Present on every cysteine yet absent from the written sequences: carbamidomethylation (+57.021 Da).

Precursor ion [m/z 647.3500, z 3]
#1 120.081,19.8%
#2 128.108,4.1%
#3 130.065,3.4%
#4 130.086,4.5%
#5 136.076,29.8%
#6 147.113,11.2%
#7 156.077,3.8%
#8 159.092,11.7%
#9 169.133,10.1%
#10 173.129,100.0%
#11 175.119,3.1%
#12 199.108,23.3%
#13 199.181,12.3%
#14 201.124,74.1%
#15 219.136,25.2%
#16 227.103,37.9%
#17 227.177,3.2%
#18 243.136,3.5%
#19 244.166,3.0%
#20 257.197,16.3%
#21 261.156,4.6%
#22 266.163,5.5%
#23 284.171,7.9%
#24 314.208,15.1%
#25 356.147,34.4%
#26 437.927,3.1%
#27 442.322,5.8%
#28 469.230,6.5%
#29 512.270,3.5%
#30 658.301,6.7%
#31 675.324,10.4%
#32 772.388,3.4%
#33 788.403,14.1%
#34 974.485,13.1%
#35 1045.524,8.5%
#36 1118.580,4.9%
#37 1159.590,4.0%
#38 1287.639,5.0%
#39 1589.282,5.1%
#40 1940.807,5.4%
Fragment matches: 130.086 y1-NH3; 136.076 imm. Y; 147.113 y1; 159.092 imm. W; 173.129 a2; 199.108 int. PE-CO; 199.181 int. LL-CO; 201.124 b2; 227.103 int. PE; 227.177 int. LL; 243.136 int. EL; 266.163 y2-H2O; 284.171 y2; 314.208 b3; 356.147 int. PEE; 469.230 int. LPEE; 658.301 y5-NH3; 675.324 y5; 788.403 y6; 974.485 y7; 1045.524 y8; 1287.639 y10
Candidate: SLLLPEELAWLNNYHK, 0.99
Modified residues: none; Molecular formula: C91H138N22O25; Monoisotopic mass: 1939.0203 Da; Mass error: +4.0 ppm; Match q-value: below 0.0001; Source protein: Aminopeptidase P family protein (FUT82_13130, A0A0B7GR24); Position in protein: 546-561; Neutral mass: 1939.028 Da; Stretches of unproven order: S1-L2, L4-E6, E7-L8, N12-Y14

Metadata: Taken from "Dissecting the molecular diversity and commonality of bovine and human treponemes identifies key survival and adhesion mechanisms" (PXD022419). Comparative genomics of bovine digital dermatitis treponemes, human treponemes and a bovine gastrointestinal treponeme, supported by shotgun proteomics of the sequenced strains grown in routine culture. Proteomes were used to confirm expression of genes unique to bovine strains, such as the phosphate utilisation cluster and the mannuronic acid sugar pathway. Experimental condition: material: cell pellet. The protease here was trypsin. Acquisition instrument: Q Exactive.